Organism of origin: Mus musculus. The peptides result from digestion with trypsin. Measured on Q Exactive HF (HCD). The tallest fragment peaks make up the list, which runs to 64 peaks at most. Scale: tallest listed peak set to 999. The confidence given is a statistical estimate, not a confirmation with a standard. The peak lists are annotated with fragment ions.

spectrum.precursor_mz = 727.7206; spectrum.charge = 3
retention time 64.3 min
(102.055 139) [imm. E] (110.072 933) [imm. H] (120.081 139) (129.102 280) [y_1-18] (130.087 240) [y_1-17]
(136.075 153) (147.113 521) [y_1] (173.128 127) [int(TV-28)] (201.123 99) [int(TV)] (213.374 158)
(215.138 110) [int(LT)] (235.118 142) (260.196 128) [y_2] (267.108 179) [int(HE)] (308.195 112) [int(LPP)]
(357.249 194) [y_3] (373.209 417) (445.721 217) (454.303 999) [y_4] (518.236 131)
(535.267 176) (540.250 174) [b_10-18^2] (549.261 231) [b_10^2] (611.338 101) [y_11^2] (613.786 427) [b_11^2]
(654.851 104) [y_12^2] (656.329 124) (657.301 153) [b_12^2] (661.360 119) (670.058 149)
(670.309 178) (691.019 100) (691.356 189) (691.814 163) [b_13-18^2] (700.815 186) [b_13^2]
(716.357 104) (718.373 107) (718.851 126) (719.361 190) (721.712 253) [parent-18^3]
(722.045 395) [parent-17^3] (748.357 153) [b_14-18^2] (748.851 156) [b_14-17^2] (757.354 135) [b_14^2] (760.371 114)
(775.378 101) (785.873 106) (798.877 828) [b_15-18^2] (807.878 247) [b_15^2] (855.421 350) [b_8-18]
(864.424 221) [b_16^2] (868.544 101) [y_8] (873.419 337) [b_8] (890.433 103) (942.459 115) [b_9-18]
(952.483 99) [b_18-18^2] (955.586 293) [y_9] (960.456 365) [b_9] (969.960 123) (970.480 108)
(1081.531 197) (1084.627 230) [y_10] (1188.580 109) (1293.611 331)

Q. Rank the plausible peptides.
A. NAMRATVESHESSLTLPPIK
Confidence: 99%

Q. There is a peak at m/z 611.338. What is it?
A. The signal at m/z 611.338 is annotated y_11^2: the last 11 residues (HESSLTLPPIK), charge 2+.

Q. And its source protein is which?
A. [Pyruvate dehydrogenase (acetyl-transferring)] kinase isozyme 2, mitochondrial (Pdk2, Q9JK42), residues 255 to 274.

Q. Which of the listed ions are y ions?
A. y1, y2, y3, y4, y8, y9, y10, y11 and y12.

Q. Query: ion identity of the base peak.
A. m/z 454.303 = y_4; the last 4 residues (PPIK), charge 1+.